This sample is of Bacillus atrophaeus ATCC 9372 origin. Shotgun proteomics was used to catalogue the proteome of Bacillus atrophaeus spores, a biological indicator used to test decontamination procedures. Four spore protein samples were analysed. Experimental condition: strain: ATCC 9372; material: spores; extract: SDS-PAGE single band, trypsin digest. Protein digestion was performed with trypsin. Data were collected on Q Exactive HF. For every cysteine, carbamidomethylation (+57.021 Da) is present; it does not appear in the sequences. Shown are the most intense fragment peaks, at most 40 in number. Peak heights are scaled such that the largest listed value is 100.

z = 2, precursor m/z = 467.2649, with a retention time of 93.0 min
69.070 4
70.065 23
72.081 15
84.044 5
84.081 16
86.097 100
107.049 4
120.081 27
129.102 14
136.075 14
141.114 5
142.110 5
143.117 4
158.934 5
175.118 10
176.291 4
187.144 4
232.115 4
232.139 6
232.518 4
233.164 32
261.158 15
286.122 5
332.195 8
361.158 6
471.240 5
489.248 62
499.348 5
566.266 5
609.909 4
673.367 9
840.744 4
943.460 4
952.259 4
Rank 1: IFAIPGMGK
Confidence in the match: 90%
Mass error: -0.1 ppm
Matched intensity: 71%
Protein match: Dipeptide transport system permease protein dppB (BATR1942_04150, A0ABN3Z971)
Location: 251-259
Species: Bacillus atrophaeus
Measured neutral mass: 932.515 Da
Order not shown by the fragments: I1-F2, P5-K9
What each peak is: y5 at 489.248; y7 at 673.367; b2 at 261.158; b3 at 332.195; y1-H2O at 129.102; a2 at 233.164; PGM internal at 286.122; P immonium at 70.065; K-NH3 immonium at 84.081; L/I immonium at 86.097; F immonium at 120.081